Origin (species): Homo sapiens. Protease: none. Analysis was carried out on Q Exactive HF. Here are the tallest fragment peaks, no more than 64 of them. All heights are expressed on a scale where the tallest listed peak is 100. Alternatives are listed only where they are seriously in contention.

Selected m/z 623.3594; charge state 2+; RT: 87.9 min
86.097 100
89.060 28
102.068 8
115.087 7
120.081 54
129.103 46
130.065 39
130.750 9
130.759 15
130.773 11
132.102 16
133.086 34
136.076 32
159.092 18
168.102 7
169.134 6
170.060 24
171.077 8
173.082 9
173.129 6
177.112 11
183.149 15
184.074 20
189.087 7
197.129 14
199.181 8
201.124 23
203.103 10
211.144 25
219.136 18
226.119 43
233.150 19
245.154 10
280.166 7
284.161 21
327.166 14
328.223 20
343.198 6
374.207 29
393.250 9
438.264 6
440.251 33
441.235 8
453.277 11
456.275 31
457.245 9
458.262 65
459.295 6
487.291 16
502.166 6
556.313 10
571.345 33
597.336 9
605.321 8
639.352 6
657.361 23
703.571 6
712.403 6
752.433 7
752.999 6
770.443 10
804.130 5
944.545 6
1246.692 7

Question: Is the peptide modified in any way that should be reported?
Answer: No, nothing to report.

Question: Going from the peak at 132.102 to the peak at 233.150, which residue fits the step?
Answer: The observed gap, 101.048, agrees with the residue mass of threonine (T), 101.048.

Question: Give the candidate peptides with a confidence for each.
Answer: TSLPLYLPQTL
Certainty: 0.99
Other contenders: -

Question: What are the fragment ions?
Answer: 86.10 is immonium L/I, 132.10 is y1, 136.08 is immonium Y, 171.08 is b2-18, 189.09 is b2, 233.15 is y2, 284.16 is b3-18, 327.17 is int. PQT, 343.20 is y3-18, 374.21 is int. PLY, 440.25 is y4-18, 441.24 is y4-17, 458.26 is y4, 487.29 is int. LPLY, 571.35 is y5, 657.36 is b6-18, 712.40 is int. PLYLPQ, 770.44 is b7-18, 944.55 is y8

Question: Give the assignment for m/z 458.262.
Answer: Ion y4 is the peak at m/z 458.262: the last 4 residues (PQTL), charge 1+.

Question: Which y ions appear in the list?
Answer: y1, y2, y4, y5 and y8.

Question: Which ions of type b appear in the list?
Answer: b2.

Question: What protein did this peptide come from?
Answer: Germinal-center associated nuclear protein (MCM3AP, O60318), residues 1898 to 1908.